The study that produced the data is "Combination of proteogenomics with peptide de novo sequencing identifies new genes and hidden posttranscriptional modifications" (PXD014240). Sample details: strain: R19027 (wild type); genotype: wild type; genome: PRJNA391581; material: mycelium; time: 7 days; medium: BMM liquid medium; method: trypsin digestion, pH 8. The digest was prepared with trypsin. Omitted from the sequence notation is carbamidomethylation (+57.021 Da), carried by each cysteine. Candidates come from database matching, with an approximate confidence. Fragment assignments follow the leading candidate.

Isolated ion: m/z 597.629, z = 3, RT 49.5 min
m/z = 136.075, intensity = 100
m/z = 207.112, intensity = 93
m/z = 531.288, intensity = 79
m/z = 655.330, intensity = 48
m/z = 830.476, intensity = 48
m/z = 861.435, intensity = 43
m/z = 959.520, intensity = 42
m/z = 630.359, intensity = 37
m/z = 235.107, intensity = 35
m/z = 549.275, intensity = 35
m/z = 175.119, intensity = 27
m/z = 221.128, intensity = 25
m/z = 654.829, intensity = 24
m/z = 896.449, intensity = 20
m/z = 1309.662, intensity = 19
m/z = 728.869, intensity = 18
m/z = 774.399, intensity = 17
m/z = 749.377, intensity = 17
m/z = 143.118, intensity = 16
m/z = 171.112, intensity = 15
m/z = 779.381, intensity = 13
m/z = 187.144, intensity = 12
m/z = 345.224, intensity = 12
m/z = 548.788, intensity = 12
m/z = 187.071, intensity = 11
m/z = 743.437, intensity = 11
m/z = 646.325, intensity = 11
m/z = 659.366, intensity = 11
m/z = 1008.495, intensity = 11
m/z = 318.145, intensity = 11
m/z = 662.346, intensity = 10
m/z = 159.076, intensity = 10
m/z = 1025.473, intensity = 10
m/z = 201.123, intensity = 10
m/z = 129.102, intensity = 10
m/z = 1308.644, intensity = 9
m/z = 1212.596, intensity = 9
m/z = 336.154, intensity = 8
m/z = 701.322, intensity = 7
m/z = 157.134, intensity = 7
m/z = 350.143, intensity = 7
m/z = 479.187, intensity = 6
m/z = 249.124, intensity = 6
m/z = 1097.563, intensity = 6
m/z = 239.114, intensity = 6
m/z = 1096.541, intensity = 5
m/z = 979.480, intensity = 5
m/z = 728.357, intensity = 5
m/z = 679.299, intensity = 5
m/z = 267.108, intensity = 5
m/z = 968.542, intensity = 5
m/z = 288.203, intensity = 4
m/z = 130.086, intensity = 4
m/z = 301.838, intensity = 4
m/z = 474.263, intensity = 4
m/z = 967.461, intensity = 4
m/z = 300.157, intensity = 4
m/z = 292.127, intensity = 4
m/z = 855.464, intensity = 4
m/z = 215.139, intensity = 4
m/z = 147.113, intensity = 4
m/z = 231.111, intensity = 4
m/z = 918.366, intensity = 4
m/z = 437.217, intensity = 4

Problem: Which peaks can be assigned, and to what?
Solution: {"y1+": 175.12, "y3+": 345.22, "y4+": 474.26, "y5+": 531.29, "y6+": 630.36, "y7+": 743.44, "y8+": 830.48, "y9+": 959.52, "y10++": 548.79, "y12+": 1308.64, "y12++": 654.83, "y13++": 728.36, "b2+": 235.11, "b3+": 336.15, "y12-NH3++": 646.33, "b3-H2O+": 318.15, "a2+": 207.11, "VA-CO internal": 143.12, "GE-CO internal": 159.08, "VA internal": 171.11, "GE internal": 187.07, "SL internal": 201.12, "TF-CO internal": 221.13, "TF-H2O internal": 231.11, "HE-CO internal": 239.11, "TF internal": 249.12, "HE internal": 267.11, "EVA internal": 300.16, "PDH internal": 350.14, "PDHE internal": 479.19, "PDHESL internal": 679.30, "immonium Y": 136.08}

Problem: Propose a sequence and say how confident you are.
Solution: AYTFPDHESLVGEVAR
Confidence in the match: 0.99
Competing matches: nothing close

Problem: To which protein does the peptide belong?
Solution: 5-oxoprolinase (SMACR_03136, A0A8S8ZXX1), residues 213 to 228.

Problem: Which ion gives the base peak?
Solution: m/z 136.075 is immonium Y: the immonium ion of tyrosine.

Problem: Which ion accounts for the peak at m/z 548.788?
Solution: That's y10++ at m/z 548.788, in other words the last 10 residues (HESLVGEVAR), charge 2+.